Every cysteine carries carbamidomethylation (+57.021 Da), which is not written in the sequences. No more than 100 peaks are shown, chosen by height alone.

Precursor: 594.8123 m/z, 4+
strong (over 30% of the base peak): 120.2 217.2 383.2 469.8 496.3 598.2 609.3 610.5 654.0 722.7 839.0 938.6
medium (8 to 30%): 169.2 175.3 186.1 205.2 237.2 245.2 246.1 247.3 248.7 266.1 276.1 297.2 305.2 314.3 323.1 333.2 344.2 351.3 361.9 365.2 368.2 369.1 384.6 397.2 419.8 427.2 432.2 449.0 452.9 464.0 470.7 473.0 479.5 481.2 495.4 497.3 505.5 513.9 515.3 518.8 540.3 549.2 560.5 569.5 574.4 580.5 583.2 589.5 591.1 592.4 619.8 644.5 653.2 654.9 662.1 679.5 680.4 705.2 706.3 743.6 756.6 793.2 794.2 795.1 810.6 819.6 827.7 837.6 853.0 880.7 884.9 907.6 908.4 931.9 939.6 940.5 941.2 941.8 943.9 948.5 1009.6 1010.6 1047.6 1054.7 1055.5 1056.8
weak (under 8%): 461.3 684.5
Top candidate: IMVHQPSGGFQGQATDILIHAR
Estimated confidence: confident
Lower-ranked matches: none
PTMs: none
Molecular formula: C104H166N32O30S
Precursor error: +1.4 ppm
Measured neutral mass: 2375.220 Da
Ion assignments: F immonium 120.2; y1 175.3; a2 217.2; b2 245.2; y2 246.1; b5(2+) or y5(2+) 305.2; b3 344.2; y3-H2O 365.2; y3 383.2; b7(2+) 397.2; y8(2+) 469.8; b4 481.2; y4 496.3; y4+i 497.3; y11(2+) 598.2; b5 or y5 609.3; y12(2+) 662.1; b13(2+) 684.5; b6 706.3; y7 837.6; y8 938.6; y8+i 939.6; b18(2+) 941.2; y18(2+) 948.5; y9 1009.6; y9+i 1010.6

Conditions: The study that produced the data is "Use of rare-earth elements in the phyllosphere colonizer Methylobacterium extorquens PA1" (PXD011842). Taxonomy: Methylorubrum extorquens PA1. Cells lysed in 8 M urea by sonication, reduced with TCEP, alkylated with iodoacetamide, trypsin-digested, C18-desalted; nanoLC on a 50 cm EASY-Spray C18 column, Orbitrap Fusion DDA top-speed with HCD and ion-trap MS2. Recorded for this sample: strain: PA1; material: bacterial cells. Proteins were subjected to digestion with trypsin. Peptides were fragmented with HCD and the spectra were recorded on Orbitrap Fusion. The fragment scans are low resolution (about ±0.5 m/z).